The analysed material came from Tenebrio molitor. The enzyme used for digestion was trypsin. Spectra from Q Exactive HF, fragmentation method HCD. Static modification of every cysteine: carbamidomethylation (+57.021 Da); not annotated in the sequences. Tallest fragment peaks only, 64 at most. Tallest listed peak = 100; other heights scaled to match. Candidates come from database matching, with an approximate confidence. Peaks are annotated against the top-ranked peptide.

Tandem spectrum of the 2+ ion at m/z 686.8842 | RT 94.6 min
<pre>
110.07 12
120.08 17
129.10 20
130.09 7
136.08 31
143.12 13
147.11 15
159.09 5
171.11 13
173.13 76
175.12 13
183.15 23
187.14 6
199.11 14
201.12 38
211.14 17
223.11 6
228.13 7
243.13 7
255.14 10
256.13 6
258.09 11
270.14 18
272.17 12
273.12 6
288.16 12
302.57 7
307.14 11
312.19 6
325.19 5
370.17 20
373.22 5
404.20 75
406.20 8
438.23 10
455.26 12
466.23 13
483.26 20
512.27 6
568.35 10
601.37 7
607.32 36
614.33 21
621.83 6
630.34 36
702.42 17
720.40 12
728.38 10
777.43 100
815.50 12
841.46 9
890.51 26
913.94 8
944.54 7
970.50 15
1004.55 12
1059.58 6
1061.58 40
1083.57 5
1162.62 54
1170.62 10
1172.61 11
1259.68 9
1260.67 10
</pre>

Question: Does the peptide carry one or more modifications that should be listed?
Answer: None.

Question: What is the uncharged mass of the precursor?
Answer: From (m/z − 1.00728) × 2 we get 1371.754 Da.

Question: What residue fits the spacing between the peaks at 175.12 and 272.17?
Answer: Between the peaks lies a gap of 97.05, matching proline (P), for which the residue mass is 97.05.

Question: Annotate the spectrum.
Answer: 175.12 (y1), 272.17 (y2), 373.22 (y3), 607.32 (y5), 720.40 (y6), 777.43 (y7), 890.51 (y8), 1004.55 (y9), 1061.58 (y10), 1162.62 (y11), 1259.68 (y12), 630.34 (y12^2), 211.14 (b2), 312.19 (b3), 483.26 (b5), 255.14 (y2-17), 621.83 (y12-17^2), 466.23 (b5-17), 183.15 (a2), 455.26 (a5), 143.12 (internal-IG-28), 171.11 (internal-IG), 173.13 (internal-IS-28), 199.11 (internal-PT), 201.12 (internal-IS), 228.13 (internal-NI), 256.13 (internal-PTG), 273.12 (internal-TGN), 370.17 (internal-PTGN), 120.08 (imm F)

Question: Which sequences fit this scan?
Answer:
1. LPTGNIGISFTPR, 99%

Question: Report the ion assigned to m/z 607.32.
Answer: The identity of the m/z 607.32 peak is y5: the last 5 residues (SFTPR), charge 1+.

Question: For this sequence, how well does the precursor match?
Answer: Theory gives m/z 686.8828; the error is then +2.0 ppm.

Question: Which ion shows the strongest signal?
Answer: The annotation at m/z 777.43 is y7, which stands for the last 7 residues (GISFTPR), charge 1+.